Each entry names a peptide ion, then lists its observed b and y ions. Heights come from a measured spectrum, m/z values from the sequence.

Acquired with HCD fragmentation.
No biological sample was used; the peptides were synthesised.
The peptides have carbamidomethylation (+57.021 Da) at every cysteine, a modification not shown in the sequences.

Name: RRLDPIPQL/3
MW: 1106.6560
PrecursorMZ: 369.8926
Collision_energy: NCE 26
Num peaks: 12
132.102 10 y1
260.160 1 y2
271.164 34 b4(2+)
313.210 1 b2
319.690 11 b5(2+)
357.213 1 y3
376.232 100 b6(2+)
424.759 10 b7(2+)
488.788 21 b8(2+)
541.320 10 b4
638.373 1 b5
751.457 2 b6

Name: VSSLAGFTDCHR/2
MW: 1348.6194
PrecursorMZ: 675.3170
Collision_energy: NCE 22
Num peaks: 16
175.119 12 y1
187.108 6 b2
274.140 13 b3
458.261 21 b5
472.209 13 y3
482.209 7 y8(2+)
515.282 9 b6
538.751 18 y9(2+)
582.267 54 y10(2+)
587.235 10 y4
625.783 29 y11(2+)
688.283 38 y5
835.352 24 y6
892.373 100 y7
963.410 55 y8
1076.494 7 y9

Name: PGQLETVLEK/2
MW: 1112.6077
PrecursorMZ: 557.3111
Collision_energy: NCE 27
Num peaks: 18
147.113 42 y1
155.081 36 b2
276.155 28 y2
283.140 83 b3
389.239 31 y3
396.224 32 b4
480.274 17 y8(2+)
488.308 9 y4
525.267 29 b5
589.356 36 y5
626.314 9 b6
718.398 67 y6
725.383 19 b7
831.482 83 y7
838.467 16 b8
959.541 37 y8
967.509 18 b9
1016.562 100 y9

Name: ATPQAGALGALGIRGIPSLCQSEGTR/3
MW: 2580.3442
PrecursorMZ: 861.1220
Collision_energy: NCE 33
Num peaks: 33
173.092 7 b2
175.119 6 y1
276.167 1 y2
333.188 12 y3
398.203 3 b4
419.180 1 y7(2+)
462.231 1 y4
469.241 2 b5
475.722 1 y8(2+)
526.262 2 b6
549.263 2 y5
567.764 7 y10(2+)
597.299 1 b7
639.370 1 b14(2+)
677.321 2 y6
730.867 2 y13(2+)
767.405 1 b9
787.409 2 y14(2+)
815.920 11 y15(2+)
837.352 3 y7
872.462 8 y16(2+)
907.981 9 y17(2+)
936.491 52 y18(2+)
950.436 1 y8
993.033 31 y19(2+)
1028.552 15 y20(2+)
1037.468 2 y9
1057.063 68 y21(2+)
1092.581 100 y22(2+)
1134.521 16 y10
1156.611 24 y23(2+)
1205.137 20 y24(2+)
1304.626 3 y12

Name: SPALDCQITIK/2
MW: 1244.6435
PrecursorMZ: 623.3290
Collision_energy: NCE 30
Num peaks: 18
147.113 27 y1
185.092 56 b2
256.129 84 b3
260.197 13 y2
361.245 32 y3
369.213 15 b4
474.329 7 y4
484.240 11 b5
579.813 71 y10(2+)
602.387 6 y5
762.418 33 y6
772.329 7 b7
877.445 100 y7
885.413 7 b8
986.461 7 b9
990.529 64 y8
1061.566 60 y9
1099.545 2 b10

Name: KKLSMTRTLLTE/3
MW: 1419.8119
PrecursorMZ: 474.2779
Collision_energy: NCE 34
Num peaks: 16
129.102 48 b2(2+)
148.060 100 y1
249.108 45 y2
257.197 9 b2
362.192 1 y3
370.281 6 b3
423.255 2 b7(2+)
473.779 9 b8(2+)
530.321 51 b9(2+)
582.818 1 y10(2+)
586.863 54 b10(2+)
588.354 1 b5
637.387 12 b11(2+)
833.473 1 y7
1059.634 2 b9
1172.718 1 b10

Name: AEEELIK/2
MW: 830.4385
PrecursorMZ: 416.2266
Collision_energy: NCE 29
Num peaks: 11
147.113 27 y1
201.087 45 b2
260.197 29 y2
330.130 3 b3
373.281 15 y3
380.708 1 y6(2+)
459.172 3 b4
502.324 16 y4
572.256 2 b5
631.366 100 y5
760.409 36 y6

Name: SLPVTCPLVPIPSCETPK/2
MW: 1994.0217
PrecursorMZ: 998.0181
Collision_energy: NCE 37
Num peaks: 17
147.113 5 y1
201.123 13 b2
244.166 18 y2
298.176 49 b3
345.213 11 y3
397.245 3 b4
474.256 3 y4
498.292 3 b5
634.286 7 y5
658.323 1 b6
721.319 3 y6
818.371 100 y7
931.455 5 y8
1028.508 81 y9
1127.577 8 y10
1337.713 17 y12
1497.744 2 y13

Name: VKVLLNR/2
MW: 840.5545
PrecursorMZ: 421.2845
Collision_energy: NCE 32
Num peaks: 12
175.119 8 y1
228.171 16 b2
289.162 4 y2
307.703 1 y5(2+)
327.239 8 b3
371.750 19 y6(2+)
402.246 14 y3
440.323 1 b4
515.330 49 y4
553.407 1 b5
614.398 100 y5
742.493 6 y6

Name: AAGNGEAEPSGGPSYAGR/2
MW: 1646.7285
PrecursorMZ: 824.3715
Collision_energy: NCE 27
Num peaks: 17
143.081 3 b2
232.140 6 y2
303.178 8 y3
314.146 3 b4
474.730 3 y10(2+)
500.210 4 b6
571.247 5 b7
650.326 6 y6
700.290 9 b8
707.347 5 y7
764.369 8 y8
851.401 3 y9
948.453 100 y10
1077.496 16 y11
1148.533 23 y12
1277.576 6 y13
1334.597 7 y14

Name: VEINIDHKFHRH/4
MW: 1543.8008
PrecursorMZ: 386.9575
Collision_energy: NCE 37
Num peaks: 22
156.077 56 y1
225.122 14 y3(2+)
229.118 28 b2
287.825 4 y6(3+)
298.656 2 y4(2+)
312.178 54 y2
342.202 2 b3
362.704 50 y5(2+)
411.211 8 b7(2+)
431.233 63 y6(2+)
449.237 53 y3
456.245 3 b4
488.747 23 y7(2+)
545.289 9 y8(2+)
569.329 8 b5
596.305 100 y4
602.310 17 y9(2+)
658.852 1 y10(2+)
724.400 70 y5
821.415 5 b7
861.459 16 y6
976.486 14 y7